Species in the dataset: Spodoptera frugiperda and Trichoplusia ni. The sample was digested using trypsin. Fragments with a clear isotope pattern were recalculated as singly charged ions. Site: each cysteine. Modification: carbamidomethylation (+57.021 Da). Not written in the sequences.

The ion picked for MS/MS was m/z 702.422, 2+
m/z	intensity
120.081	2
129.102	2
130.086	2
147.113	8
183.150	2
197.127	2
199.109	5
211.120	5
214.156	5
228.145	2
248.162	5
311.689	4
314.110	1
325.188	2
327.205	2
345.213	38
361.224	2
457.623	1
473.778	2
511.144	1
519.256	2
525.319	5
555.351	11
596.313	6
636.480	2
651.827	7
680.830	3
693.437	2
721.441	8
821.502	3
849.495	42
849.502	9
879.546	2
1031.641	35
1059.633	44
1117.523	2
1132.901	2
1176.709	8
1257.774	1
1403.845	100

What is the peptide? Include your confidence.
* ARPSLPVQPLPTK	0.99

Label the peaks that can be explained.
147.113 (y1); 248.162 (y2); 345.213 (y3); 555.351 (y5); 879.546 (y8); 1176.709 (y11); 228.145 (b2); 525.319 (b5); 311.689 (b6^2+); 721.441 (b7); 361.224 (b7^2+); 849.495 (b8); 473.778 (b9^2+); 1059.633 (b10); 129.102 (y1-18); 130.086 (y1-17); 327.205 (y3-18); 211.120 (b2-17); 821.502 (a8); 1031.641 (a10); 1403.845 (precursor); 197.127 (int(PV)); 199.109 (int(PT)); 325.188 (int(PVQ))